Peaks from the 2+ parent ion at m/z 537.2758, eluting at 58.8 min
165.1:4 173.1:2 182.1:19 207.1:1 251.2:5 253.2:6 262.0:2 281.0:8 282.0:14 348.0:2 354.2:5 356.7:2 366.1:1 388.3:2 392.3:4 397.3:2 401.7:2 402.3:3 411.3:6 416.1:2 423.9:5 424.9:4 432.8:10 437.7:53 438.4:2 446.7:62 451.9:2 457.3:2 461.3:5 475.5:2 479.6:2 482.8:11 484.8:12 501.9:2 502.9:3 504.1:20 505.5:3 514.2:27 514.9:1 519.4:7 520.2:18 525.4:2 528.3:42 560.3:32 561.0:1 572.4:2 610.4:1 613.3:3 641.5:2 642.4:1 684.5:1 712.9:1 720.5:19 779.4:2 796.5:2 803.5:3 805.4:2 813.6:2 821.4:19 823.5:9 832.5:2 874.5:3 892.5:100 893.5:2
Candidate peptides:
1) LHPLVC[Carbamidomethyl]TAY (0.99)
Elemental formula: C49H76N12O13S
Monoisotopic mass: 1072.5376 Da
Error: -0.5 ppm
Matched intensity: 62%
Protein: DNA-directed RNA polymerase subunit beta' (rpoC, P37871)
Peaks accounted for: 182.1 -> y1 +Y | 253.2 -> y2 +A | 354.2 -> y3 +T | 514.2 -> y4 +C[Carbamidomethyl] | 613.3 -> y5 +V | 823.5 -> y7 +PL | 251.2 -> b2 +LH | 461.3 -> b4 +PL | 560.3 -> b5 +V | 720.5 -> b6 +C[Carbamidomethyl] | 821.4 -> b7 +T | 892.5 -> b8 +A | 446.7 -> b8^2+ | 165.1 -> y1-NH3 | 805.4 -> y7-H2O | 803.5 -> b7-H2O | 874.5 -> b8-H2O | 528.3 -> prec-H2O^2+ | 893.5 -> b8 iso1

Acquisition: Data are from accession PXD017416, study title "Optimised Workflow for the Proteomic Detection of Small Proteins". The sample is from Bacillus subtilis subsp. subtilis str. 168. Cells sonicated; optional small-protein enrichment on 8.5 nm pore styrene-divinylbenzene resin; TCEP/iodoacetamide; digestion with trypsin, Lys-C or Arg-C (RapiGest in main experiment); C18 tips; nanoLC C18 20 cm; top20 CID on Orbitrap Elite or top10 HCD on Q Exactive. Proteolytic enzyme: trypsin. MS/MS fragmentation: CID. Expect fragment mass errors of up to 0.5 m/z.